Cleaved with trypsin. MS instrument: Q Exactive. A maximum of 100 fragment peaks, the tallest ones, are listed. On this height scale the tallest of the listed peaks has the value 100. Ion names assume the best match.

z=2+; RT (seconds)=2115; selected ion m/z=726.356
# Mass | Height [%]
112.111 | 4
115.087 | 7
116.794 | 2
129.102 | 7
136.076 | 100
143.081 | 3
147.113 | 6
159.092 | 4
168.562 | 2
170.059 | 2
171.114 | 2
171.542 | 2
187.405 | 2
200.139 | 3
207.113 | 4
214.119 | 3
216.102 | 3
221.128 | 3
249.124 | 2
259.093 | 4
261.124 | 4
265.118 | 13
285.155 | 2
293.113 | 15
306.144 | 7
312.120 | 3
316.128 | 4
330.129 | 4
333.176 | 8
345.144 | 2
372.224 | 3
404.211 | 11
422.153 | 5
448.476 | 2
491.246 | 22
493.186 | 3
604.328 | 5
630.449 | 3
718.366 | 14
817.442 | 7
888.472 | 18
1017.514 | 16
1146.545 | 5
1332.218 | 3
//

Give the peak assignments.
115.087 (a2) | 129.102 (y1-H2O) | 136.076 (immonium Y) | 143.081 (b2) | 147.113 (y1) | 171.114 (internal AV) | 214.119 (internal VN) | 259.093 (internal EE) | 265.118 (internal YE-CO) | 285.155 (internal AVN) | 293.113 (internal YE) | 306.144 (b3) | 312.120 (internal EEA-H2O) | 330.129 (internal EEA) | 333.176 (y3) | 404.211 (y4) | 422.153 (internal YEE) | 491.246 (y5) | 604.328 (y6) | 718.366 (y7) | 817.442 (y8) | 888.472 (y9) | 1017.514 (y10) | 1146.545 (y11)

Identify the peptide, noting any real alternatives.
AAYEEAVNISAGEK - 99%

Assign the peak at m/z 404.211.
m/z 404.211 represents y4, namely the last 4 residues (AGEK), charge 1+.

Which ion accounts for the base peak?
m/z 136.076 is labelled immonium Y, which refers to the immonium ion of tyrosine.

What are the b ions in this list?
b2 and b3.

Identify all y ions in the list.
y1, y3, y4, y5, y6, y7, y8, y9, y10 and y11.